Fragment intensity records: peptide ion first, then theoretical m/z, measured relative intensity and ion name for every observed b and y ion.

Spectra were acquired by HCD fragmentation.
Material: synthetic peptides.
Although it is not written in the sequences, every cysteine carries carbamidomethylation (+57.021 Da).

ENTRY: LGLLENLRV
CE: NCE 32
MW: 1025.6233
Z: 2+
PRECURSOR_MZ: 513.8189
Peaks
118.086 | 30 <y1>
171.113 | 260 <b2>
274.187 | 60 <y2>
284.197 | 599 <b3>
372.224 | 30 <y6 2+>
387.271 | 60 <y3>
397.281 | 110 <b4>
428.766 | 20 <y7 2+>
501.314 | 300 <y4>
630.357 | 999 <y5>
743.441 | 949 <y6>
856.525 | 180 <y7>
913.547 | 669 <y8>
END

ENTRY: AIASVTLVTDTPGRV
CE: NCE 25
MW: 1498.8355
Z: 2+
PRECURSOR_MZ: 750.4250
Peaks
185.128 | 270 <b2>
256.166 | 200 <b3>
274.187 | 10 <y2>
331.209 | 30 <y3>
343.198 | 180 <b4>
428.262 | 539 <y4>
442.266 | 130 <b5>
529.309 | 320 <y5>
529.796 | 20 <y10 2+>
543.314 | 190 <b6>
579.330 | 10 <y11 2+>
622.846 | 20 <y12 2+>
644.336 | 320 <y6>
656.398 | 130 <b7>
658.364 | 40 <y13 2+>
691.886 | 20 <b14 2+>
745.384 | 999 <y7>
755.466 | 100 <b8>
844.452 | 859 <y8>
856.514 | 40 <b9>
957.536 | 380 <y9>
971.541 | 20 <b10>
1058.584 | 909 <y10>
1072.589 | 50 <b11>
1157.652 | 140 <y11>
1244.684 | 140 <y12>
1315.722 | 140 <y13>
END

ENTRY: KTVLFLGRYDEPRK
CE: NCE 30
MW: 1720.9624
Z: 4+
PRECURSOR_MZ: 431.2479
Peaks
147.113 | 130 <y1>
200.637 | 270 <y3 2+>
230.150 | 40 <b2>
265.158 | 20 <y4 2+>
303.214 | 30 <y2>
329.218 | 170 <b3>
378.540 | 50 <y9 3+>
400.267 | 460 <y3>
427.563 | 40 <y10 3+>
442.302 | 260 <b4>
465.258 | 20 <y11 3+>
510.765 | 949 <y8 2+>
529.309 | 120 <y4>
531.963 | 20 <y13 3+>
567.307 | 999 <y9 2+>
589.371 | 120 <b5>
640.841 | 699 <y10 2+>
644.336 | 10 <y5>
661.859 | 20 <b11 2+>
697.383 | 460 <y11 2+>
746.917 | 20 <y12 2+>
807.400 | 20 <y6>
END

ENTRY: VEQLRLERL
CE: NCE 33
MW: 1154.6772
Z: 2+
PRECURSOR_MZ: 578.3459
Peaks
132.102 | 70 <y1>
229.118 | 400 <b2>
288.203 | 350 <y2>
343.719 | 70 <y5 2+>
357.177 | 250 <b3>
400.261 | 40 <y6 2+>
417.246 | 160 <y3>
464.290 | 999 <y7 2+>
470.261 | 40 <b4>
512.799 | 410 <b8 2+>
528.812 | 90 <y8 2+>
530.330 | 340 <y4>
626.362 | 160 <b5>
739.446 | 30 <b6>
868.489 | 539 <b7>
END

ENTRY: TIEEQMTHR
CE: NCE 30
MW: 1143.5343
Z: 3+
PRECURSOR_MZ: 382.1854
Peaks
156.593 | 20 <y2 2+>
175.119 | 839 <y1>
207.116 | 60 <y3 2+>
215.139 | 330 <b2>
272.637 | 30 <y4 2+>
312.178 | 589 <y2>
336.666 | 80 <y5 2+>
344.182 | 20 <b3>
401.187 | 50 <y6 2+>
413.226 | 999 <y3>
465.709 | 100 <y7 2+>
473.224 | 20 <b4>
544.266 | 889 <y4>
672.325 | 599 <y5>
801.367 | 200 <y6>
930.410 | 130 <y7>
END